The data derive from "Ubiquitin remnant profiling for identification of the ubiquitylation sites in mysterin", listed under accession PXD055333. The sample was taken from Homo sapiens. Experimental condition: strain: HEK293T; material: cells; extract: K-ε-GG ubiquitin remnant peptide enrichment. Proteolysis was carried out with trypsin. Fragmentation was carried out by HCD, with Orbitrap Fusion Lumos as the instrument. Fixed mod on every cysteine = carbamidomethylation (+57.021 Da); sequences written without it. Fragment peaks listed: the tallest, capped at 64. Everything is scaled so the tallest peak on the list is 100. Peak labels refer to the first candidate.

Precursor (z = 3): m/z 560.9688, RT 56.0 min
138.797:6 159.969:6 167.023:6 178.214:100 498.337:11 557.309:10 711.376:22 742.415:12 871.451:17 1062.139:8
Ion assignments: 498.337 y4 | 742.415 y6 | 871.451 y7 | 557.309 b5 | 711.376 b7
Candidate peptides:
- TK[GG]AAAPGVEDEPLLR (fairly high)
PTMs: a diglycine remnant of ubiquitin on K2
Mass error: +0.2 ppm
Share of listed intensity explained: 36%
Protein match: Ribonucleoside-diphosphate reductase subunit M2 (RRM2, P31350)
Order taken from the database: T1-A5, P6-G7, D10-E11, P12-R15